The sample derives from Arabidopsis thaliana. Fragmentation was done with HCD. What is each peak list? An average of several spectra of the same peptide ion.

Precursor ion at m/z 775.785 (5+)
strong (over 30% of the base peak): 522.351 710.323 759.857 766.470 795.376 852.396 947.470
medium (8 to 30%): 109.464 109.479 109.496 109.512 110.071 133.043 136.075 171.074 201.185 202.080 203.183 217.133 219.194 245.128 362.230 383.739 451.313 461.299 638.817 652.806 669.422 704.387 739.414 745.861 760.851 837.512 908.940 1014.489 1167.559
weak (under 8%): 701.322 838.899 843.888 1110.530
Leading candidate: [+304.2054]-GVNEQDYGHDVANIISNASC[+57.0215]TTNC[+57.0215]LAPFAK[+304.2054] (0.99)
Modifications: an iTRAQ 8-plex tag on the N-terminus, carbamidomethylation on C20, carbamidomethylation on C24 and an iTRAQ 8-plex tag on K30
Formula: C151[13C]14H260N46[15N]2O55S2
Calculated monoisotopic mass: 3873.8875 Da
Explained intensity: 81%
Source protein: Glyceraldehyde-3-phosphate dehydrogenase GAPB, chloroplastic (GAPB, P25857)
Protein positions: 216-245
Order not shown by the fragments: N3-E4, Q5-D6, I15-L25
Fragment matches: 710.323 is b(10)++, 852.396 is b(13)++, 766.470 is y(4)+, 759.857 is b(11)++, 795.376 is b(12)++, 522.351 is y(2)+, 947.470 is b(6)+, 217.133 is PF-CO internal, 908.940 is b(14)++, 451.313 is y(1)+, 383.739 is y(4)++, 669.422 is y(3)+, 461.299 is b(2)+, 133.043 is imm C(cam), 110.071 is imm H, 1167.559 is b(8)+, 652.806 is b(9)++, 362.230 is b(1)+, 245.128 is PF internal, 136.075 is imm Y, 704.387 is b(4)+, 837.512 is y(5)+, 202.080 is SN internal, 701.322 is b(10)-H2O++, 1110.530 is b(7)+, 843.888 is b(13)-NH3++